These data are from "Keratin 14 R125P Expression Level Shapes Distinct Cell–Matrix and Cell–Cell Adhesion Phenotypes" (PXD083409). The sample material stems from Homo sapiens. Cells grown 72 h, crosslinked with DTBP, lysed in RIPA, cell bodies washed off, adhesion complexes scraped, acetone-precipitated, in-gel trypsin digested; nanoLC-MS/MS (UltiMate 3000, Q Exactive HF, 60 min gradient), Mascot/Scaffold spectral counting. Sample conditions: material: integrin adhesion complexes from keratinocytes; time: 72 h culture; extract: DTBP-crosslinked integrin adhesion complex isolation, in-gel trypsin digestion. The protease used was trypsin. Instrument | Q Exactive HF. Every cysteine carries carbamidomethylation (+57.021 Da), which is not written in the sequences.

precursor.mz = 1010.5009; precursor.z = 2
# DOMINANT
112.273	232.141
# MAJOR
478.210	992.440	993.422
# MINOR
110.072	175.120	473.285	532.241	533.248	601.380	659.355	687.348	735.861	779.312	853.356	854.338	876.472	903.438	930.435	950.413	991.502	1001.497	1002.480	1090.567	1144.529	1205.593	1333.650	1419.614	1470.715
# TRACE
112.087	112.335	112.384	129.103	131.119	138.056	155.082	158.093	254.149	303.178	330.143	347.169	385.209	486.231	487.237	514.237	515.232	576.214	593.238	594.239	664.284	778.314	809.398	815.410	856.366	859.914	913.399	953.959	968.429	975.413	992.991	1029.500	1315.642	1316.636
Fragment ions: 175.120 -> y1 +R | 303.178 -> y2 +Q | 473.285 -> y4 +AV | 601.380 -> y5 +K | 876.472 -> y7 +GW[Dioxidation] | 991.502 -> y8 +D | 1090.567 -> y9 +V | 1205.593 -> y10 +D | 1333.650 -> y11 +Q | 1470.715 -> y12 +H | 735.861 -> y12++ | 809.398 -> y13++ +F | 859.914 -> y14++ +T | 903.438 -> y15++ +S | 953.959 -> y16++ +T | 687.348 -> b6 | 815.410 -> b7 +Q | 930.435 -> b8 +D | 1029.500 -> b9 +V | 1144.529 -> b10 +D | 1419.614 -> b12 +GW[Dioxidation] | 158.093 -> y1-NH3 | 1315.642 -> y11-H2O | 1316.636 -> y11-NH3 | 385.209 -> b4-H2O | 913.399 -> b8-NH3 | 659.355 -> a6 | 1001.497 -> p-H2O++ | 110.072 -> immonium H | 112.087 -> immonium R-NH3
Proposed sequence: ITSTFHQDVDGW[Dioxidation]KAVQR, probability 90%
Chemical formula: C88H134N26O29 | Explained intensity: 36% | Backbone bonds with an ion: 14 of 16 | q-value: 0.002 | Protein's organism: Homo sapiens | Observed mass: 2018.987 Da